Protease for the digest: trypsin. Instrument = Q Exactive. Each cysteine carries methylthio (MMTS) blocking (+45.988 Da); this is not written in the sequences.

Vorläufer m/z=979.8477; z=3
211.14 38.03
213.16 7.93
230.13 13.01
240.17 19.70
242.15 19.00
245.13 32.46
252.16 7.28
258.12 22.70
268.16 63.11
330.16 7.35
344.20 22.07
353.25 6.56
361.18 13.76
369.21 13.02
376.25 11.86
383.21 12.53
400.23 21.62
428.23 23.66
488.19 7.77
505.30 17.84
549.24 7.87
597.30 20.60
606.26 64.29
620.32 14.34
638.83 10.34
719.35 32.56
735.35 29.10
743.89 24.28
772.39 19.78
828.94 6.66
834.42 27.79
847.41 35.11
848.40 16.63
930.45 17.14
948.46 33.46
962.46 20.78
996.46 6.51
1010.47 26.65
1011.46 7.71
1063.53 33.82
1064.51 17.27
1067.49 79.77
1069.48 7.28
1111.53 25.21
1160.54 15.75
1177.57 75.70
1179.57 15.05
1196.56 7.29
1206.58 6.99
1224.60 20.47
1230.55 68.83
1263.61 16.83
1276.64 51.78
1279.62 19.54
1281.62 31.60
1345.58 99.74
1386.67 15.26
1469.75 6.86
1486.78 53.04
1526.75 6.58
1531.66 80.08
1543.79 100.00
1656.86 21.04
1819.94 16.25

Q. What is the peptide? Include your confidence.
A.
#1 GLPIGTSYSLEYLGPIVNTQVDDETKK - 90%

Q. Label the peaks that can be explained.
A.
int LP: 211.14
int IV: 213.16
a(3): 240.17
b(3): 268.16
int SLE: 330.16
int PIGT: 369.21
y(3): 376.25
y(4): 505.30
y(5): 620.32
y(11)^2: 638.83
y(6): 735.35
y(13)^2: 743.89
y(14)^2: 772.39
y(15)^2: 828.94
y(7): 834.42
y(8): 962.46
y(9): 1063.53
y(10)-NH3: 1160.54
y(10): 1177.57
b(12)-H2O: 1263.61
y(11): 1276.64
b(12): 1281.62
y(13)-NH3: 1469.75
y(13): 1486.78
y(14)-NH3: 1526.75
y(14): 1543.79
y(15): 1656.86
y(16): 1819.94

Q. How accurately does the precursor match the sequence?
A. Since the calculated m/z is 979.8412, the error works out to +6.6 ppm.

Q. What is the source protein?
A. Alkaline ceramidase YDC1 (YDC1, Q02896), residues 289 to 315.

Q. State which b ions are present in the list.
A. b3 and b12.